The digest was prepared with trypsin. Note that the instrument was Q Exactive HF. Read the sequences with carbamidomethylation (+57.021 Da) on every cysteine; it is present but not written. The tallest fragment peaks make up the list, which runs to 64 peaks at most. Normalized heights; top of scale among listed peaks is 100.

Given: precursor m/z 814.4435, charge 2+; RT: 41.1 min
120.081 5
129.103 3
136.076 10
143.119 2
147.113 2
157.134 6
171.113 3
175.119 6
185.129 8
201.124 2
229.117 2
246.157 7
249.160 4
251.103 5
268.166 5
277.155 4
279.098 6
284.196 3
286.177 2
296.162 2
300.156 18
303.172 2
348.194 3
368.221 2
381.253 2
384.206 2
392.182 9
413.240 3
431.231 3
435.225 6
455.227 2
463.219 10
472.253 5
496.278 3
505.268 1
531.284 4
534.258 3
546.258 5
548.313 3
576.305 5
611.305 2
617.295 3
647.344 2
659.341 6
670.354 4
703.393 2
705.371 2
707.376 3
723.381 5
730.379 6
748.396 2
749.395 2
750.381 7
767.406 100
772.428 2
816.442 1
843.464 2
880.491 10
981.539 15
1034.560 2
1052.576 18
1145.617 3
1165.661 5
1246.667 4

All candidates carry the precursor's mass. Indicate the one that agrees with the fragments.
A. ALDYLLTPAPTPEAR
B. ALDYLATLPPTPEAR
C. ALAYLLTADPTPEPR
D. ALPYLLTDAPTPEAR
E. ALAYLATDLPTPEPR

Chosen: B (ALDYLATLPPTPEAR). The b and y ions that match come to 10 for A, 16 for B, 2 for C, 5 for D and 2 for E.

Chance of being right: 99%
Labelled peaks:
136.076 → imm. Y
157.134 → a2
175.119 → y1
185.129 → b2
201.124 → internal LD-CO
229.117 → internal LD
246.157 → y2
249.160 → internal YL-CO
251.103 → internal DY-CO
268.166 → internal LAT-H2O
277.155 → internal YL
279.098 → internal DY
286.177 → internal LAT
296.162 → internal PPT
300.156 → b3
348.194 → internal YLA
384.206 → y7++
392.182 → internal LDY
435.225 → a4
455.227 → y4-NH3
463.219 → b4
472.253 → y4
505.268 → internal LDYL
548.313 → a5
576.305 → b5
647.344 → b6
670.354 → y6
730.379 → b7-H2O
748.396 → b7
749.395 → y7-H2O
750.381 → y7-NH3
767.406 → y7
843.464 → b8-H2O
880.491 → y8
981.539 → y9
1034.560 → y10-H2O
1052.576 → y10
1165.661 → y11